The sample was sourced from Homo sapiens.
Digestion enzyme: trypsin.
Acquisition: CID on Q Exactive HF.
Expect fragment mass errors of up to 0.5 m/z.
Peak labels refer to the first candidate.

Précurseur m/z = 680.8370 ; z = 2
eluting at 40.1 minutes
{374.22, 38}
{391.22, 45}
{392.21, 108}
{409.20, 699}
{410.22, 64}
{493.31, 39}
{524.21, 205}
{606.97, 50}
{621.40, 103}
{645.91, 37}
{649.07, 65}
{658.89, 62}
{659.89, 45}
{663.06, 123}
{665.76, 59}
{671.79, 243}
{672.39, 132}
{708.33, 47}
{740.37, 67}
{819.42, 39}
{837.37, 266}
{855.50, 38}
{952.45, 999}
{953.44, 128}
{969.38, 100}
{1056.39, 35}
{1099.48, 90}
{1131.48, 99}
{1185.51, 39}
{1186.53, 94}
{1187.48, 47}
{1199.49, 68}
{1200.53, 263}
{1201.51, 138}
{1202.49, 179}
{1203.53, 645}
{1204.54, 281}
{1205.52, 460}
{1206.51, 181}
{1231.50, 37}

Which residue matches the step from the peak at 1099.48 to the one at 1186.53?
Between the peaks lies a gap of 87.05, matching serine (S), for which the residue mass is 87.03.

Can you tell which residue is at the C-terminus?
R = arginine.

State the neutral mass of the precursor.
1359.659 Da [(m/z − 1.00728) × 2].

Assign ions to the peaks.
391.22,y3-H2O
392.21,b1
409.20,y3
410.22,y3+i
493.31,b2
524.21,y4
621.40,b3
671.79,prec-H2O^2
708.33,b4
740.37,y6
819.42,b5-H2O
837.37,b5
952.45,b6
953.44,b6+i
969.38,y8
1099.48,b7
1186.53,b8
1187.48,b8+i

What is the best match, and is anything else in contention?
* (+304.21)-STQSEDFSR | very strong, 99%

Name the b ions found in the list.
b1, b2, b3, b4, b5, b6, b7 and b8.

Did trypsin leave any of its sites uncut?
Zero.